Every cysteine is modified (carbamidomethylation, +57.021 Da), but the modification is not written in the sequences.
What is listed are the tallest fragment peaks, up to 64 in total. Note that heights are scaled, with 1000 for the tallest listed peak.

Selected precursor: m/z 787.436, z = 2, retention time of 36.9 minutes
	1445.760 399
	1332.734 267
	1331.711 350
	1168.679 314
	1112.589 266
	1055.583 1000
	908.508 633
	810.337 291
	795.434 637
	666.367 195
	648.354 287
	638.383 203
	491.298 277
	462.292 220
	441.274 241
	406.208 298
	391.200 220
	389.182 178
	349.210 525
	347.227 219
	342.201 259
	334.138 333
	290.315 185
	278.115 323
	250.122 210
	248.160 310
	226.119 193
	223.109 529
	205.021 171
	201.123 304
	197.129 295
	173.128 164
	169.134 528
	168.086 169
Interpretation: KNYIFIFGEITTK
Estimated probability: 99%
Modified residues: none | Molecular formula: C76H116N16O20 | Explained intensity: 61% | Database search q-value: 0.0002 | Order not shown by the fragments: G8-E9, T12-K13
Fragment assignments:
248.160	y2
349.210	y3
462.292	y4
648.354	y6
795.434	y7
908.508	y8
1055.583	y9
1168.679	y10
1331.711	y11
1445.760	y12
406.208	b3
666.367	b5
1112.589	b9
226.119	b2-17
389.182	b3-17
278.115	int(NY)
334.138	int(FGE)
391.200	int(NYI)

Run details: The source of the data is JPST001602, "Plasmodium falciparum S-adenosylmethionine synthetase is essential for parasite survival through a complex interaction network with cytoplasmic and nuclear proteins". Conditions of this sample: organism: Plasmodium falciparum; strain: NF54; extract: streptavidin pull-down of biotinylated proteins; method: nanoLC-MS/MS Orbitrap Exploris 480 DDA positive mode. Digestion of the proteins employed trypsin. Fragmentation mode: HCD.